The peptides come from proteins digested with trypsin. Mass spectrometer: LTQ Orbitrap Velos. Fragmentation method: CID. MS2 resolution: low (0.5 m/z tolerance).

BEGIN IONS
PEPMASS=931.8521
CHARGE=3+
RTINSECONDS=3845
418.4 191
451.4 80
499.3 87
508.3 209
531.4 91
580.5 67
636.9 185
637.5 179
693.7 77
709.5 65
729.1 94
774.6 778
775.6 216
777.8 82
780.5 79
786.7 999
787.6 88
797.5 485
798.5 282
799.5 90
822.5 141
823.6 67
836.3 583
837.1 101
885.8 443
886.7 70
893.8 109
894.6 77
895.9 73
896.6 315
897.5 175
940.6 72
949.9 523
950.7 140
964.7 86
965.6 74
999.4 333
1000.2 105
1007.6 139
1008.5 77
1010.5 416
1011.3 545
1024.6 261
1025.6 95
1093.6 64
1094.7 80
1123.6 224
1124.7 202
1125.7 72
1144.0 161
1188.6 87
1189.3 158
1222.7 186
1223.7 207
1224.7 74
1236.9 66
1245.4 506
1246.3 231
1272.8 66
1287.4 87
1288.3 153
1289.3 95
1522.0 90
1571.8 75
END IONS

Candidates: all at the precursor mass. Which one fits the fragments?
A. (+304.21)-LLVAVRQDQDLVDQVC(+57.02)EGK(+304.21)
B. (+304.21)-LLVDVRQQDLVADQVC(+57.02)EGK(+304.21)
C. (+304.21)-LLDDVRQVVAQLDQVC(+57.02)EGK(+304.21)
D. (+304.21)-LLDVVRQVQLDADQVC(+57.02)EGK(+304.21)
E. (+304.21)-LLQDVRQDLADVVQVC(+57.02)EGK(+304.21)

E; (+304.21)-LLQDVRQDLADVVQVC(+57.02)EGK(+304.21).

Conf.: 0.99
What each peak is: 451.4 y1+, 508.3 y2+, 637.5 y3+, 797.5 y4+, 896.6 y5+, 1024.6 y6+, 1123.6 y7+, 1222.7 y8+, 1522.0 y11+, 1010.5 y15++, 1188.6 y18++, 418.4 b1+, 531.4 b2+, 774.6 b4+, 1272.8 b8+, 636.9 b8++, 693.7 b9++, 729.1 b10++, 1571.8 b11+, 786.7 b11++, 836.3 b12++, 885.8 b13++, 949.9 b14++, 999.4 b15++, 1144.0 b17++, 780.5 y4-NH3+, 1007.6 y6-NH3+, 940.6 b14-H2O++, 775.6 b4+ iso1, 798.5 y4+ iso1, 897.5 y5+ iso1, 1008.5 y6-NH3+ iso1, 1025.6 y6+ iso1, 1124.7 y7+ iso1